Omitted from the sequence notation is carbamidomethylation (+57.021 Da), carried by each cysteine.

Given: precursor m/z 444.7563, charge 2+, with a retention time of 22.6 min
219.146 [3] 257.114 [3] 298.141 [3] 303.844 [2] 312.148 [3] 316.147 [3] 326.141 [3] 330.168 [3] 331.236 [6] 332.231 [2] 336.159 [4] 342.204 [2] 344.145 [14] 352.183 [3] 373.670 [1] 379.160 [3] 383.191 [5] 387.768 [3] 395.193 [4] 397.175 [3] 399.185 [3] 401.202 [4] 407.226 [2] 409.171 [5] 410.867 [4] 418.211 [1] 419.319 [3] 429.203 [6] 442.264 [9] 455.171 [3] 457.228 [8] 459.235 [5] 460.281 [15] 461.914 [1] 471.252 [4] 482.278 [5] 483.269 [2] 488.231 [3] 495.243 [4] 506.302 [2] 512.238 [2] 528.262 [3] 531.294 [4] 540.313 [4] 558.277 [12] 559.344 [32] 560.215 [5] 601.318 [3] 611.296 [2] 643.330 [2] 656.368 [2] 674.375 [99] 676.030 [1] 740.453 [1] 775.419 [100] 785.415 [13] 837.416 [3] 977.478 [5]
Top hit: LTDVELAK - secure, 99%
Modifications: none
Molecular formula: C39H69N9O14
Calculated mass: 887.4964 Da
Bond coverage: 5 of 7
Organism: Flavobacterium johnsoniae
What each peak is:
330.168,b3
331.236,y3
342.204,internal VEL
344.145,internal DVE
442.264,y4-H2O
457.228,internal DVEL
460.281,y4
558.277,b5
559.344,y5
656.368,y6-H2O
674.375,y6
775.419,y7

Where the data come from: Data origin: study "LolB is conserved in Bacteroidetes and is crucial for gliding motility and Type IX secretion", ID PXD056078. Sample from Flavobacterium johnsoniae. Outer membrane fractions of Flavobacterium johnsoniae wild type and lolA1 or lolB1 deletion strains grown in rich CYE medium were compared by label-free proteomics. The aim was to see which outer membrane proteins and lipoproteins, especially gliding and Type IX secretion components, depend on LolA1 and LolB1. The sample was digested using trypsin. MS instrument: timsTOF Pro.